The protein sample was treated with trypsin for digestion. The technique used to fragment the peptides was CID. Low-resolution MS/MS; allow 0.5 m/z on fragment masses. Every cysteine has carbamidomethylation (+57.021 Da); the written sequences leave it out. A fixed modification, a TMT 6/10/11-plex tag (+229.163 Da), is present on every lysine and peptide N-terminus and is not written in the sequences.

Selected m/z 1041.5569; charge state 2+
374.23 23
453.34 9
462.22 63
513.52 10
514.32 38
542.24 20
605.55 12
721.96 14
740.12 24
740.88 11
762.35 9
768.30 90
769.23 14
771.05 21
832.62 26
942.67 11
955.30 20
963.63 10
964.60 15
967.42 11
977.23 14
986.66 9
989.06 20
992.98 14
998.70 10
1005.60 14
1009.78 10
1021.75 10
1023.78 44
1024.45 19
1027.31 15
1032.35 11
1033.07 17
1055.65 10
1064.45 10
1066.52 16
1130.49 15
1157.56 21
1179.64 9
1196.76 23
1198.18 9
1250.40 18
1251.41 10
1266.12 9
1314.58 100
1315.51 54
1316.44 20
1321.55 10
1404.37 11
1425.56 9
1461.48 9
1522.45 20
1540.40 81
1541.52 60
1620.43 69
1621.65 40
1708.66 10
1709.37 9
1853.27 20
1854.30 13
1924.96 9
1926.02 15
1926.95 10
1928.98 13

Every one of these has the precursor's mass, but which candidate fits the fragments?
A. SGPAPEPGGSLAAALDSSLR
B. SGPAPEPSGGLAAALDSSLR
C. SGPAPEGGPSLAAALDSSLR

B (SGPAPEPSGGLAAALDSSLR). Looking at matched b and y ions, we get 15 for A, 17 for B and 15 for C.

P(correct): 99%
Marked peaks: 374.23 = b2, 453.34 = b3-H2O, 462.22 = y4, 514.32 = a4, 542.24 = b4, 768.30 = b6, 769.23 = b6 isotope, 771.05 = y16++, 1032.35 = precursor-H2O++, 1066.52 = b10, 1130.49 = y12, 1179.64 = b11, 1250.40 = b12, 1251.41 = b12 isotope, 1314.58 = y14, 1315.51 = y14 isotope, 1321.55 = b13, 1425.56 = y15-H2O, 1540.40 = y16, 1541.52 = y16 isotope, 1708.66 = y18